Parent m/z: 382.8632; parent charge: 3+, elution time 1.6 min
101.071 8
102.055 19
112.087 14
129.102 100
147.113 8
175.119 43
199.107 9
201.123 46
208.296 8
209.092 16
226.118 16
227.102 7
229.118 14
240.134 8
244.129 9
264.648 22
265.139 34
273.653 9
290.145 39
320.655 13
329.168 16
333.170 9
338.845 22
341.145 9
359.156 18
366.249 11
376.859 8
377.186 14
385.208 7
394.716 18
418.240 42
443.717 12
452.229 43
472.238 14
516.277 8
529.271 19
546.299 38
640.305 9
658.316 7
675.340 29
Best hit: DKDLEQKDR (very strong, 99%)
Modified residues: none; Calculated mass: 1145.5677 Da; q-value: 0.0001; Protein match: Microtubule-associated protein 1A (MAP1A, P78559); Protein's organism: Homo sapiens; Neutral mass: 1145.568 Da; Order not fixed by the main ion series: none
Fragment matches: 101.071 = immonium Q; 102.055 = immonium E; 112.087 = immonium R-NH3; 175.119 = y1; 201.123 = int. DL-CO; 226.118 = b2-H2O; 227.102 = b2-NH3; 229.118 = int. DL; 244.129 = b2; 264.648 = y4-H2O++; 265.139 = y4-NH3++; 273.653 = y4++; 290.145 = y2; 329.168 = y5-H2O++; 341.145 = b3-H2O; 359.156 = b3; 376.859 = parent-H2O+++; 377.186 = parent-NH3+++; 394.716 = y6++; 418.240 = y3; 443.717 = y7-NH3++; 452.229 = y7++; 472.238 = b4; 516.277 = y8++; 529.271 = y4-NH3; 546.299 = y4; 658.316 = y5-NH3; 675.340 = y5

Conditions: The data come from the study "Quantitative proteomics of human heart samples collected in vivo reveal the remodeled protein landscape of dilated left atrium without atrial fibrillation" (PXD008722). This sample is of Homo sapiens origin. Sample details: material: right atrium biopsy; clinical group: mitral valve regurgitation; fraction: 4. Proteins were subjected to digestion with trypsin. Instrument used: Q Exactive. Fragmentation used: HCD.